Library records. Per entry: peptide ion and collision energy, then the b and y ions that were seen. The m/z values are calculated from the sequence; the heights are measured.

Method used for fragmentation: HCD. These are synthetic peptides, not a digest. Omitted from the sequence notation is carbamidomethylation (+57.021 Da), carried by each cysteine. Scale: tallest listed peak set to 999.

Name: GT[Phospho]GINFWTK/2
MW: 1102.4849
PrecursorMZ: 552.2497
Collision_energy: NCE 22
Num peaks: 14
147.113 220 y(1)
239.043 110 b(2)
248.160 310 y(2)
409.148 250 b(4)
433.232 70 y(7)^2
434.240 270 y(3)
523.191 60 b(5)
581.308 260 y(4)
670.260 60 b(6)
695.351 999 y(5)
808.435 130 y(6)
856.339 50 b(7)
865.457 539 y(7)
957.387 50 b(8)

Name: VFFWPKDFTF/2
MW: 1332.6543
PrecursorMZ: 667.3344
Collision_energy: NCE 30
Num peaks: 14
166.086 300 y(1)
247.144 649 b(2)
267.134 90 y(2)
394.213 220 b(3)
470.732 30 y(7)^2
580.292 50 b(4)
657.324 60 y(5)
754.377 999 y(6)
920.466 30 b(7)
940.456 260 y(7)
1067.535 50 b(8)
1087.525 140 y(8)
1168.583 30 b(9)
1234.593 20 y(9)

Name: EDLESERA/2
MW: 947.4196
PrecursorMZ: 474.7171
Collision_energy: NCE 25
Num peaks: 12
245.077 230 b(2)
246.156 70 y(2)
296.140 40 y(5)^2
352.682 140 y(6)^2
358.161 80 b(3)
375.199 120 y(3)
410.196 20 y(7)^2
462.231 999 y(4)
487.203 30 b(4)
591.273 639 y(5)
704.357 230 y(6)
819.384 50 y(7)